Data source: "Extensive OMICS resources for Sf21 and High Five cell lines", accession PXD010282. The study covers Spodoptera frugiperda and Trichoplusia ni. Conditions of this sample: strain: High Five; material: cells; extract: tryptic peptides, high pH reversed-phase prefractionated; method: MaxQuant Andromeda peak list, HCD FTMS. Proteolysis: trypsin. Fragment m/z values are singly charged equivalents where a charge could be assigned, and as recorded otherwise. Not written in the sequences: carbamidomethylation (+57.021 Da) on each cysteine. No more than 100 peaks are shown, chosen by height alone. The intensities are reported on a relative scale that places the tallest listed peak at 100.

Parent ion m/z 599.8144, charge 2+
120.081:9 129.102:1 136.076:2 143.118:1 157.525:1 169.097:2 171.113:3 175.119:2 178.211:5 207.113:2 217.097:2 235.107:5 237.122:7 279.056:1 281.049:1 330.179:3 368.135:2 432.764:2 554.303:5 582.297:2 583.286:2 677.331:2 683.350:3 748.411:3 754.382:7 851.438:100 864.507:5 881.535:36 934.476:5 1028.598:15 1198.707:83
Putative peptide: FSIPAELHER (0.99)
PTMs: none
Calculated monoisotopic mass: 1197.6142 Da
Precursor mass error: +0.0 ppm
Matched intensity: 44%
Bonds covered: 6 of 9
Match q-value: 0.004
Protein: Uncharacterized protein LOC113495595 isoform X1 (LOC113495595, A0A7E5VPD6)
Position in protein: 42-51
Measured neutral mass: 1197.614 Da
Cleavage: one end was not made by the enzyme
Residues whose order the peaks leave open: F1-S2, L7-E9
Marked peaks:
  120.08 imm(F)
  169.10 internal PA
  175.12 y1
  207.11 a2
  217.10 b2-H2O
  235.11 b2
  330.18 b3-H2O
  554.30 y4
  683.35 y5
  754.38 y6
  851.44 y7